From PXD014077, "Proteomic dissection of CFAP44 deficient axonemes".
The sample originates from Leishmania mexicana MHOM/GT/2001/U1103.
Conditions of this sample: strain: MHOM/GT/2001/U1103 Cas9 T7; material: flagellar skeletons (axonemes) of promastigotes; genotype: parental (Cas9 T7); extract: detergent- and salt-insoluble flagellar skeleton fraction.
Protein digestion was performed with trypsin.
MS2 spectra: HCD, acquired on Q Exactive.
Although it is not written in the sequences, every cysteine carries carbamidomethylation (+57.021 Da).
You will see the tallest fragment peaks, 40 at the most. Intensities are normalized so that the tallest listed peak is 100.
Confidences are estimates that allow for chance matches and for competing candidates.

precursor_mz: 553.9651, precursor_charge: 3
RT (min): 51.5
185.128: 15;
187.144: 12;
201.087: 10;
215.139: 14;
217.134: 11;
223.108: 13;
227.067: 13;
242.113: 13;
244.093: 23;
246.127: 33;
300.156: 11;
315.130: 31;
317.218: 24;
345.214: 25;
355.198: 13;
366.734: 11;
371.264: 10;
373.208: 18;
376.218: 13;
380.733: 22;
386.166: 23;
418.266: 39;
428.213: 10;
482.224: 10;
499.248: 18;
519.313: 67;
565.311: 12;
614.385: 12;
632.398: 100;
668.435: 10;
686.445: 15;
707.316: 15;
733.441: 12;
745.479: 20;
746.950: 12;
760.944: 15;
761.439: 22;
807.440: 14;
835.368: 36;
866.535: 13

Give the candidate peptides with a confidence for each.
LADQAAEDTILTTGIK (99%)

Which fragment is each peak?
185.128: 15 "b2";
187.144: 12 "int(TI-CO)";
201.087: 10 "int(AE)";
215.139: 14 "int(TI)";
217.134: 11 "n/a";
223.108: 13 "n/a";
227.067: 13 "n/a";
242.113: 13 "n/a";
244.093: 23 "int(DQ)";
246.127: 33 "n/a";
300.156: 11 "b3";
315.130: 31 "int(ADQ)";
317.218: 24 "y3";
345.214: 25 "n/a";
355.198: 13 "n/a";
366.734: 11 "n/a";
371.264: 10 "n/a";
373.208: 18 "int(LTTG)";
376.218: 13 "n/a";
380.733: 22 "n/a";
386.166: 23 "int(ADQA)";
418.266: 39 "y4";
428.213: 10 "b4";
482.224: 10 "b5-NH3";
499.248: 18 "b5";
519.313: 67 "y5";
565.311: 12 "n/a";
614.385: 12 "y6-H2O";
632.398: 100 "y6";
668.435: 10 "n/a";
686.445: 15 "n/a";
707.316: 15 "n/a";
733.441: 12 "n/a";
745.479: 20 "y7";
746.950: 12 "n/a";
760.944: 15 "n/a";
761.439: 22 "n/a";
807.440: 14 "n/a";
835.368: 36 "n/a";
866.535: 13 "n/a"